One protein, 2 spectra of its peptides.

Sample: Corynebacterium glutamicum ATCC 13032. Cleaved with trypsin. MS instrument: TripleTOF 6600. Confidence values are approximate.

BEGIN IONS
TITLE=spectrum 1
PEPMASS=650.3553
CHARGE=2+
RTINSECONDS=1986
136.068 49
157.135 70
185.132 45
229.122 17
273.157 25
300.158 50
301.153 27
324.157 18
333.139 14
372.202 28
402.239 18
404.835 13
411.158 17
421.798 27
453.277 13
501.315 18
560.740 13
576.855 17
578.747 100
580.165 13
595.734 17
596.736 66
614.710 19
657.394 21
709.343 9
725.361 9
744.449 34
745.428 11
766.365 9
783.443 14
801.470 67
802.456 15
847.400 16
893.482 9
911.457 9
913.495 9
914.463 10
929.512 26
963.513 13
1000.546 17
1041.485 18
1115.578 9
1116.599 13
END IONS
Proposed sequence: ALDAQGSGVVVAGR, very high
Ion assignments: 157.14 a2, 185.13 b2, 300.16 b3, 301.15 int. GSGV, 402.24 y4, 501.32 y5, 657.39 y7, 744.45 y8, 783.44 y9-H2O, 801.47 y9, 929.51 y10, 1000.55 y11, 1115.58 y12

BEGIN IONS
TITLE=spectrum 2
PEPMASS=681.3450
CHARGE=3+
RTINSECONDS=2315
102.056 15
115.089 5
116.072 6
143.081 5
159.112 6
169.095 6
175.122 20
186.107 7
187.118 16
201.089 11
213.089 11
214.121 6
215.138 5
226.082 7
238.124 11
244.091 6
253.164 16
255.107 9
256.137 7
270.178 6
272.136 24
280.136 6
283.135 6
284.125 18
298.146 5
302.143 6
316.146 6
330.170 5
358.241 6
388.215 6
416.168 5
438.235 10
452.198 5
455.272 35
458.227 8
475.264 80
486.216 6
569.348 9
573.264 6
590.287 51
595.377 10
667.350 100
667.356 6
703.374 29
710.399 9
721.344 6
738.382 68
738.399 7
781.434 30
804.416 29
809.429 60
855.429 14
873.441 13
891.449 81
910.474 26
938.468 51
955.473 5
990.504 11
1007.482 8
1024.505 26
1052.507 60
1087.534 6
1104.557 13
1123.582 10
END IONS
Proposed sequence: LRANPDAAENVSTIDSVNR, very high
Ion assignments: 102.06 Imm-E, 143.08 int. AA, 175.12 y1, 186.11 y3-NH3 2+, 215.14 int. TI, 226.08 int. EN-H2O, 244.09 int. EN, 253.16 b2-NH3, 272.14 y2-NH3, 284.13 int. PDA, 455.27 b4, 475.26 y4, 573.26 y5-NH3, 590.29 y5, 667.35 b6, 703.37 y6, 738.38 b7, 781.43 a8, 804.42 y7, 809.43 b8, 873.44 y8-H2O, 891.45 y8, 910.47 a9, 938.47 b9, 990.50 y9, 1052.51 b10, 1087.53 y10-NH3, 1104.56 y10

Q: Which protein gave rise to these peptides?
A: Copper transporter (Cgl1416, Q8NQL8).

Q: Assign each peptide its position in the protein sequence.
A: ALDAQGSGVVVAGR (233-246), LRANPDAAENVSTIDSVNR (259-277).

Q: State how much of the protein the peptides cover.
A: The protein has 321 residues and they cover 33 of them (10%).